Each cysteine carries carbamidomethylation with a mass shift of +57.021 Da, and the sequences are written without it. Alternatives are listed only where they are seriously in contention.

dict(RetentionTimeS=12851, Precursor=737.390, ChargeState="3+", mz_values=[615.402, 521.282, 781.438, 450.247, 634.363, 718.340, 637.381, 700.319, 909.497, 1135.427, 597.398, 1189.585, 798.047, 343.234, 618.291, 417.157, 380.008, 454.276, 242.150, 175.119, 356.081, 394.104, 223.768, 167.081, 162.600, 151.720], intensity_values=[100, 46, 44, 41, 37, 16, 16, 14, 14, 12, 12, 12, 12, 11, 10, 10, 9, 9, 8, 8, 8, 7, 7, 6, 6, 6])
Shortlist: {"LSGLPELDEAYIQFLAGAFR": 0.90}
Calculated monoisotopic mass: 2209.1419 Da | Share of listed intensity explained: 41% | Cleavages seen: 6 of 19 | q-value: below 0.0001 | Protein's organism: Caenorhabditis elegans | Neutral mass: 2209.148 Da | Order not fixed by the main ion series: L1-I12, G17-F19
Annotated peaks:
y_1 175.119
LAG internal 242.150
y_4 450.247
y_5 521.282
y_6 634.363
y_7 781.438
y_8 909.497

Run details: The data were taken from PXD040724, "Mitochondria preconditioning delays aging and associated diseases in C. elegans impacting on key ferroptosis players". The sample was obtained from Caenorhabditis elegans. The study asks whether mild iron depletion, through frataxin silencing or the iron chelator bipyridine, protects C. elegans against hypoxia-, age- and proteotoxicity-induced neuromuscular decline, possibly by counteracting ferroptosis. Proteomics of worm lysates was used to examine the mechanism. Proteins were proteolysed with trypsin. Which instrument? Q Exactive.